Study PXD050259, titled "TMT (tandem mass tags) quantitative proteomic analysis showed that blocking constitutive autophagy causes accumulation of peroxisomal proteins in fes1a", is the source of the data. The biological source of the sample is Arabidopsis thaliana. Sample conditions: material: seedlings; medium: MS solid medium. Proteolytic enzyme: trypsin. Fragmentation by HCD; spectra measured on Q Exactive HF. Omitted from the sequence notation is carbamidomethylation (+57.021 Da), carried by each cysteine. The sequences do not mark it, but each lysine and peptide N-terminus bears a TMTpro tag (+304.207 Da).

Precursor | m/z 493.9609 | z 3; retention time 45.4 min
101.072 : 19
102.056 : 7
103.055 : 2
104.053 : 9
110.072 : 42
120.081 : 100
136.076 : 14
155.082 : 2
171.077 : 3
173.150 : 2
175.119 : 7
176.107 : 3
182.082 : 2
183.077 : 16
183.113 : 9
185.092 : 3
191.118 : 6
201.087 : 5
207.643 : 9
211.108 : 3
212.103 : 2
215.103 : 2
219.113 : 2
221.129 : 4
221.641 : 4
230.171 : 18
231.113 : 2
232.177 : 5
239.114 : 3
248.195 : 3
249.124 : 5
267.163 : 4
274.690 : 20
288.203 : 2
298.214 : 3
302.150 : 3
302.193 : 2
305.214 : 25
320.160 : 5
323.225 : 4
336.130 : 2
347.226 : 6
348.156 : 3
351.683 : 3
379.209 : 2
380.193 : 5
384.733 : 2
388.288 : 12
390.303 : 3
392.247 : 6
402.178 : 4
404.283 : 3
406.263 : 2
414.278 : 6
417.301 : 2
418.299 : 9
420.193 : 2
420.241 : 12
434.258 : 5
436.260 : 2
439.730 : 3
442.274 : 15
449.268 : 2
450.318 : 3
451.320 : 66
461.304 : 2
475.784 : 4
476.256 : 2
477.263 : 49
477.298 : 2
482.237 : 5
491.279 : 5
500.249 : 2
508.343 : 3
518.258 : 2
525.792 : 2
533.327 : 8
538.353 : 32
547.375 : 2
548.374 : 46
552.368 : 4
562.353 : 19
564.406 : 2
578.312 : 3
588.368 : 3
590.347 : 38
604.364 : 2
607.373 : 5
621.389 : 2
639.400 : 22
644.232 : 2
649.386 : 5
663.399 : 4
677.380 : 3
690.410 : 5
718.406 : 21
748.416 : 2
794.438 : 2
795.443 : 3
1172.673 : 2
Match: DGLQVDPK - secure
Mods: only the fixed ones
Molecular formula: C53[13C]14H112N12[15N]4O20
Bond coverage: 7 of 7
Taxon: Arabidopsis thaliana
Measured neutral mass: 1478.861 Da
Peak annotations: 101.072 is Imm-Q, 274.690 is y2^2, 305.214 is whole tag, 392.247 is a1, 420.241 is b1, 449.268 is a2, 451.320 is y1, 477.263 is b2, 548.374 is y2, 562.353 is a3, 590.347 is b3, 663.399 is y3, 690.410 is a4, 718.406 is b4